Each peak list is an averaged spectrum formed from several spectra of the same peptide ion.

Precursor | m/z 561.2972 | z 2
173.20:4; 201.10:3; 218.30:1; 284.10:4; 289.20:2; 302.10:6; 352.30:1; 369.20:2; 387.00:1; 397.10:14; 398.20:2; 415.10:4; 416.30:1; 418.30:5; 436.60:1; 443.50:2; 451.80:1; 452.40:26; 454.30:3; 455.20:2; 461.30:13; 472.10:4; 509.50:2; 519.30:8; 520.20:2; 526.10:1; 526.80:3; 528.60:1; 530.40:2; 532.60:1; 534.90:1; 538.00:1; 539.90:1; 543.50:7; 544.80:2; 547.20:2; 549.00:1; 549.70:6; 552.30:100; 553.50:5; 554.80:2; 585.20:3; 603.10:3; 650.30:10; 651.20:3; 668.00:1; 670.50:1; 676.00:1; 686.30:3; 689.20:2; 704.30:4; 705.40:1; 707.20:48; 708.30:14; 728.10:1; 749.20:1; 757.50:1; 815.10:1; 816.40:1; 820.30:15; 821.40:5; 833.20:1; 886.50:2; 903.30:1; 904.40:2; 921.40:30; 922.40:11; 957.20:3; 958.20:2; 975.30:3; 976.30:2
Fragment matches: 418.30 y(4); 519.30 y(5) +T; 650.30 y(6) +M; 707.20 y(7) +G; 820.30 y(8) +L; 921.40 y(9) +T; 461.30 y(9)^2; 302.10 b(3) +SLT; 415.10 b(4) +L; 472.10 b(5) +G; 603.10 b(6) +M; 704.30 b(7) +T; 975.30 b(10) +EAA; 452.40 y(9)-H2O^2; 284.10 b(3)-H2O; 397.10 b(4)-H2O; 454.30 b(5)-H2O; 585.20 b(6)-H2O; 686.30 b(7)-H2O; 173.20 a(2); 552.30 parent-H2O^2; 398.20 b(4)-H2O 13C; 416.30 b(4) 13C; 520.20 y(5) 13C; 651.20 y(6) 13C; 705.40 b(7) 13C; 708.30 y(7) 13C; 821.40 y(8) 13C; 922.40 y(9) 13C; 976.30 b(10) 13C
First choice: SLTLGMTEAAK
Match confidence: 99%
Mods: none | Molecular formula: C47H84N12O17S | Monoisotopic mass: 1120.5798 Da | Cleavages seen: 7 of 10 | Source protein: Fatty acid oxidation complex subunit alpha (fadB, P21177) | Protein's organism: Escherichia coli | Order not fixed by the main ion series: S1-L2, E8-A10

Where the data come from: Sampled organism(s): Escherichia coli. Fragmentation: CID. MS2 resolution: low (0.5 m/z tolerance).